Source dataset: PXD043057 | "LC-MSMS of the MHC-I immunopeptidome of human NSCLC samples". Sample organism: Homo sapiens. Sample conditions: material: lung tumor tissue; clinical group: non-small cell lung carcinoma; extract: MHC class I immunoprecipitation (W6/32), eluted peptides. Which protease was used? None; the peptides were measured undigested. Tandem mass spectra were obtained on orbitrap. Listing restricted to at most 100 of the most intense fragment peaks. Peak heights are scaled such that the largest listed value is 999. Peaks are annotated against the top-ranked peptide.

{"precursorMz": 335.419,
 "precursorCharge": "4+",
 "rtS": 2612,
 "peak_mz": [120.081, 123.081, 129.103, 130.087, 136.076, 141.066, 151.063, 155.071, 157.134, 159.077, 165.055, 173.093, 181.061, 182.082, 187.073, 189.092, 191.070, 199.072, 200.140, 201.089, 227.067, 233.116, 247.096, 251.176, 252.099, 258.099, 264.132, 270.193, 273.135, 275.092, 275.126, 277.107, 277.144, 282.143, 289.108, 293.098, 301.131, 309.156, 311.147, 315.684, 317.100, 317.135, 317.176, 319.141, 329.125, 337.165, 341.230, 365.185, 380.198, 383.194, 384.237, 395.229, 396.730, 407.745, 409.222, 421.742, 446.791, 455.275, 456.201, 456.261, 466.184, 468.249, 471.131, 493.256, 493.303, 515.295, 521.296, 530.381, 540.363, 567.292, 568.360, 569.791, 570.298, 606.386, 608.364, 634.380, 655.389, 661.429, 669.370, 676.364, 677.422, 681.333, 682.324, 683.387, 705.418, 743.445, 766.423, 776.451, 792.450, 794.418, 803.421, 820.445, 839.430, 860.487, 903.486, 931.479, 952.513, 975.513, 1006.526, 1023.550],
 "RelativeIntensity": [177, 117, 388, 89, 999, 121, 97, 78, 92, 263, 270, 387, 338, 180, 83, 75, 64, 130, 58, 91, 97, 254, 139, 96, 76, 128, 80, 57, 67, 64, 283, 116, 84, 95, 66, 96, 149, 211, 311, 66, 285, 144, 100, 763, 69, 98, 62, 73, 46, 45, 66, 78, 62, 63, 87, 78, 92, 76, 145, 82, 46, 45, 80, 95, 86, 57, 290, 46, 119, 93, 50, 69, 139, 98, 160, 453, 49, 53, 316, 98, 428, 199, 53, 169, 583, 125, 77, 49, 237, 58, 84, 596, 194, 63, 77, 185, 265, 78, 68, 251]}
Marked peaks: 182.08 y1, 319.14 y2, 456.20 y3, 839.43 y6, 952.51 y7, 1023.55 y8, 569.79 y9(2+), 380.20 y9(3+), 201.09 b2, 301.13 y2-H2O, 468.25 y7-NH3(2+), 1006.53 y8-NH3, 173.09 a2, 341.23 internal-AIR, 384.24 internal-IRN, 455.28 internal-AIRN, 521.30 internal-RNLH, 136.08 Imm-Y
Candidate: AEDAIRNLHHY
Chance of being right: 0.99
Mods: none
Formula: C58H87N19O18
Calculated monoisotopic mass: 1337.6476 Da
Cleavages seen: 7 of 10
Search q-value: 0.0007
Precursor neutral mass: 1337.647 Da
Order not fixed by the main ion series: A1-E2, R6-L8